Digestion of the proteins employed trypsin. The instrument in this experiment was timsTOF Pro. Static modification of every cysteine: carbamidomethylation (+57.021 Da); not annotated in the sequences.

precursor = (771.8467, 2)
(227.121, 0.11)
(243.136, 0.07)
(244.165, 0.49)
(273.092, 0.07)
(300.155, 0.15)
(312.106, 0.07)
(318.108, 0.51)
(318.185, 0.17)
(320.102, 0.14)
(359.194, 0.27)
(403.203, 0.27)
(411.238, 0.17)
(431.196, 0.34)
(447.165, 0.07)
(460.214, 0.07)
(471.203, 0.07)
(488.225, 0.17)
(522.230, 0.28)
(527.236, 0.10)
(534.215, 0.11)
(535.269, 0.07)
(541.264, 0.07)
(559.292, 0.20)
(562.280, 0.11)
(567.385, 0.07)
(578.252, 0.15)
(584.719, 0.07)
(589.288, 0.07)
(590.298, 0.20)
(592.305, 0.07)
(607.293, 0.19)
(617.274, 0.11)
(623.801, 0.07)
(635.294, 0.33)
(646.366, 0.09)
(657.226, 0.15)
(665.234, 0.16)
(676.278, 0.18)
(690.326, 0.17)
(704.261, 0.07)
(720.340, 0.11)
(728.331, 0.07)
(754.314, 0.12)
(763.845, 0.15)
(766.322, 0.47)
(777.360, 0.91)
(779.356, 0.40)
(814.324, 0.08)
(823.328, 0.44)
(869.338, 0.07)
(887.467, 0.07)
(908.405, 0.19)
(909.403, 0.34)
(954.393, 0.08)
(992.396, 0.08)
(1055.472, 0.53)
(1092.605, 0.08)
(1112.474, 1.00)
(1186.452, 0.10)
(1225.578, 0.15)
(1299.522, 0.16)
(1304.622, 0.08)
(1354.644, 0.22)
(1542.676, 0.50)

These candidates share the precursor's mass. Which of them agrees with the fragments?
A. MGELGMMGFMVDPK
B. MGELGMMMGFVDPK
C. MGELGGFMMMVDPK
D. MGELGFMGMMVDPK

D (MGELGFMGMMVDPK). How many b and y ions does each candidate match? 11 for A, 10 for B, 12 for C and 16 for D.

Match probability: 0.99
Fragment assignments: y2+ at 244.165 | y3+ at 359.194 | y6+ at 720.340 | y7+ at 777.360 | y8+ at 908.405 | y9+ at 1055.472 | y10+ at 1112.474 | y11+ at 1225.578 | y12+ at 1354.644 | b3+ at 318.108 | b4+ at 431.196 | b5+ at 488.225 | b6+ at 635.294 | b7+ at 766.322 | b9+ at 954.393 | b12+ at 1299.522 | b6-H2O+ at 617.274 | a4+ at 403.203 | a6+ at 607.293 | prec+ at 1542.676 | int(EL) at 243.136 | int(GEL) at 300.155